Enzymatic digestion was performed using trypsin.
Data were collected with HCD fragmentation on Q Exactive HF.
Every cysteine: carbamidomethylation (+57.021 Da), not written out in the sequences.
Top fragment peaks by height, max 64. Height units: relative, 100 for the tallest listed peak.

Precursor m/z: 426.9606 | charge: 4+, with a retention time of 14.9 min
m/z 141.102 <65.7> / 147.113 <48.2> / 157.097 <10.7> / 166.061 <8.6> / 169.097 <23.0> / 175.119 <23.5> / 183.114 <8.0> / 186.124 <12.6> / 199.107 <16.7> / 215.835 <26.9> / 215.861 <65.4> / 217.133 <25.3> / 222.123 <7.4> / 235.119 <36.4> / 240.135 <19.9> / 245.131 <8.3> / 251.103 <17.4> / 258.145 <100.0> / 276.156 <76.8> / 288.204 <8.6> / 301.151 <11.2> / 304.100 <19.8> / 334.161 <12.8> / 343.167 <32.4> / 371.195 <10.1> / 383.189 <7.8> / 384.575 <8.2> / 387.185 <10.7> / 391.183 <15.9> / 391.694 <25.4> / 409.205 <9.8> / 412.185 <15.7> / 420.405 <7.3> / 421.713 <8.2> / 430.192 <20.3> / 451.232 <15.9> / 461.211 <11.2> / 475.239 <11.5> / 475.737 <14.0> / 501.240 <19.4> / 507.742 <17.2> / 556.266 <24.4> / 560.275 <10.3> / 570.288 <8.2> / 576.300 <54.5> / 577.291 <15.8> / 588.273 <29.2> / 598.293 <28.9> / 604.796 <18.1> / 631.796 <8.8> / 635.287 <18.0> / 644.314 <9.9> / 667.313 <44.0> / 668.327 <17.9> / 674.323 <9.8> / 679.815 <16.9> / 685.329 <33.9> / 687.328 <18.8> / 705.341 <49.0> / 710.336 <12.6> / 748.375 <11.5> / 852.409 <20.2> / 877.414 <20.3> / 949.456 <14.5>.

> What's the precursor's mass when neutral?
Computed: 1703.813 Da. Method: (m/z − 1.00728) × 4.

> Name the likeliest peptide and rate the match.
APGRGTESPFEGKDEK, confident

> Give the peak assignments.
y2-H2O = 258.145 | y2 = 276.156 | a2 = 141.102 | y5 = 576.300 | y6 = 705.341 | y1 = 147.113 | int PGRGTE = 598.293 | b11-H2O++ = 556.266 | b2 = 169.097 | int EGKD = 430.192 | y7 = 852.409 | y6-H2O = 687.328 | y3 = 391.183 | y8 = 949.456 | y8++ = 475.239 | int GKD = 301.151